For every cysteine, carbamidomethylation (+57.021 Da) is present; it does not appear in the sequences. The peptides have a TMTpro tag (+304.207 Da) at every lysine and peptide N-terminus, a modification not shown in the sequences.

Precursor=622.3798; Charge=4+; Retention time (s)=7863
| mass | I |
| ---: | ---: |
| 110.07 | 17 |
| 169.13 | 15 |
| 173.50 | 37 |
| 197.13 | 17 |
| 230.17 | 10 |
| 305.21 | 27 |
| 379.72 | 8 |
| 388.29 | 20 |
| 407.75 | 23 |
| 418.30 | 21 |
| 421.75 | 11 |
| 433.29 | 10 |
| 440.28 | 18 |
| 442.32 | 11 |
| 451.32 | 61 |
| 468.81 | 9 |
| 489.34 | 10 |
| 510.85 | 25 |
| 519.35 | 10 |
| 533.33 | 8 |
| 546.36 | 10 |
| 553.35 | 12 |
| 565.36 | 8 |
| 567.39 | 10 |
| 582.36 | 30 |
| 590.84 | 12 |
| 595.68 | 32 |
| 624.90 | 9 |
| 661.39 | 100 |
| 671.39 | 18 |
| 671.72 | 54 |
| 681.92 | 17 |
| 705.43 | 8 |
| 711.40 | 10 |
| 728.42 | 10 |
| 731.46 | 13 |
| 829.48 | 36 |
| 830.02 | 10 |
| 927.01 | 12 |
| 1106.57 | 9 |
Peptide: LAGDPAPVVNDIHKK
Reliability: 99%
Competing matches: none
Chemical formula: C94[13C]21H191N23[15N]6O30
Theoretical neutral mass: 2485.4838 Da
Precursor mass error: +2.5 ppm
Explained intensity: 52%
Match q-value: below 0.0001
Order taken from the database: P5-A6, P7-V8
Assigned peaks:
- 451.32: y1
- 442.32: y2^2
- 510.85: y3^2
- 567.39: y4^2
- 624.90: y5^2
- 681.92: y6^2
- 731.46: y7^2
- 553.35: y9^3
- 418.30: b1
- 489.34: b2
- 546.36: b3
- 661.39: b4
- 829.48: b6
- 169.13: int(PV-CO)
- 197.13: int(PV)
- 110.07: imm H
- 305.21: cleaved tag

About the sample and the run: Sample from Mus musculus. Peptides were generated by digestion with trypsin. Instrument: Orbitrap Fusion, HCD.